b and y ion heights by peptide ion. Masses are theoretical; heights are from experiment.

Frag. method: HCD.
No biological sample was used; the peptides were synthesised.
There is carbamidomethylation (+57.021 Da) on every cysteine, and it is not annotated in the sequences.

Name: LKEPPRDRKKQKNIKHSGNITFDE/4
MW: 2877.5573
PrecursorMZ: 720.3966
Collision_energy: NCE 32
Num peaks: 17
148.060 759 y1
242.186 102 b2
263.087 810 y2
371.229 152 b3
410.156 166 y3
560.833 53 b9^2
695.411 83 b17^3
714.419 60 b18^3
752.433 630 b19^3
790.128 770 b20^3
823.810 999 b21^3
836.462 71 b7
872.833 715 b22^3
879.800 64 y22^3
911.175 603 b23^3
930.568 136 b15^2
999.098 79 b16^2

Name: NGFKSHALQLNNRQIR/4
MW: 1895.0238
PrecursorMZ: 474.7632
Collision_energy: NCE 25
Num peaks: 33
172.072 75 b2
175.119 47 y1
288.203 10 y2
305.182 3 y7^3
319.140 62 b3
336.167 185 b6^2
343.706 7 y5^2
347.869 15 y8^3
371.685 159 b7^2
385.563 31 y9^3
400.728 47 y6^2
409.242 35 y10^3
416.262 16 y3
428.227 59 b8^2
447.235 7 b4
454.929 74 y11^3
457.270 197 y7^2
483.939 414 y12^3
492.257 29 b9^2
521.299 551 y8^2
526.638 214 y13^3
536.950 13 b14^3
574.645 11 b15^3
575.660 245 y14^3
577.841 421 y9^2
594.668 999 y15^3
613.360 304 y10^2
671.326 36 b6
681.889 49 y11^2
725.405 68 y12^2
742.363 19 b7
789.453 11 y13^2
804.921 7 b14^2

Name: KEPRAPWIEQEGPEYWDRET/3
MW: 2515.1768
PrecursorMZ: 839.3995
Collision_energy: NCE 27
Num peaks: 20
120.066 150 y1
249.108 275 y2
405.209 295 y3
433.238 127 b7^2
489.780 223 b8^2
548.241 469 y8^2
554.301 251 b9^2
576.751 141 y9^2
618.330 375 b10^2
682.852 445 b11^2
706.315 495 y5
711.362 253 b12^2
865.468 238 b7
869.379 529 y6
1056.495 164 b17^2
1095.474 633 y8
1107.595 316 b9
1130.027 999 y18^2
1152.496 960 y9
1421.717 185 b12

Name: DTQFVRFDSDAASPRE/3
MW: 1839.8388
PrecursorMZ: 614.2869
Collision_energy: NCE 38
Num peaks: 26
148.060 106 y1
201.111 31 y3^2
217.082 235 b2
244.627 29 y4^2
304.162 34 y2
345.140 136 b3
401.214 371 y3
474.207 22 y9^2
488.246 568 y4
492.209 64 b4
559.283 603 y5
625.792 266 y11^2
630.321 713 y6
675.326 483 y12^2
745.348 134 y7
747.378 49 b6
748.860 999 y13^2
812.889 405 y14^2
832.380 262 y8
863.413 31 y15^2
894.447 19 b7
947.406 85 y9
1009.474 69 b8
1094.475 110 y10
1096.506 68 b9
1211.533 90 b10

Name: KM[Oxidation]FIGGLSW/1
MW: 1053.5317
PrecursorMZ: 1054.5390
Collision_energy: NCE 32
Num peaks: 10
276.138 429 b2
292.129 451 y2
423.206 575 b3
519.256 356 y5
536.290 650 b4
632.340 373 y6
650.333 453 b6
763.417 999 b7
779.409 432 y7
850.449 608 b8

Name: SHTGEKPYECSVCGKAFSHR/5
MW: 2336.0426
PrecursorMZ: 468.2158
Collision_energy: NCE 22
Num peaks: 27
200.109 16 y3^2
225.098 104 b2
312.178 20 y2
321.492 74 y8^3
326.146 29 b3
354.515 31 y9^3
373.209 17 y6^2
383.526 19 y10^3
397.170 31 b10^3
399.210 23 y3
401.720 87 y7^2
436.869 20 y11^3
450.714 31 b8^2
481.735 999 y8^2
512.210 29 b5
515.235 90 b9^2
531.269 136 y9^2
546.278 22 y4
566.589 35 y14^3
574.785 116 y10^2
595.251 75 b10^2
617.315 31 y5
638.767 223 b11^2
652.301 21 y16^3
654.800 37 y11^2
671.309 28 y17^3
688.301 30 b12^2

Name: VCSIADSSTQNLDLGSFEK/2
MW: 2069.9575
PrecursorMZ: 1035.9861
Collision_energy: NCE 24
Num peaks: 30
147.113 295 y1
260.106 824 b2
276.155 116 y2
347.138 926 b3
423.224 245 y3
460.222 736 b4
510.256 294 y4
531.260 751 b5
567.277 906 y5
646.286 237 b6
680.361 564 y6
733.319 64 b7
795.388 668 y7
806.378 70 y15^2
820.351 150 b8
906.437 202 y17^2
908.472 333 y8
986.452 89 y18^2
1022.515 624 y9
1049.457 101 b10
1150.574 310 y10
1163.500 83 b11
1251.622 467 y11
1276.584 131 b12
1338.654 480 y12
1425.686 659 y13
1504.695 106 b14
1611.750 999 y15
1724.834 70 y16
1811.866 177 y17

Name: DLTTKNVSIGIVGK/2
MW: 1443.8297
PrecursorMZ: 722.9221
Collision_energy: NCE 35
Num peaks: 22
147.113 401 y1
204.134 999 y2
229.118 352 b2
303.203 684 y3
330.166 177 b3
416.287 74 y4
430.230 40 b8^2
431.214 34 b4
473.308 332 y5
507.819 98 y10^2
515.282 72 b10^2
558.343 70 y11^2
586.392 112 y6
608.867 158 y12^2
665.409 63 y13^2
859.452 118 b8
886.536 381 y9
1014.631 197 y10
1029.557 208 b10
1115.678 136 y11
1142.642 90 b11
1216.726 67 y12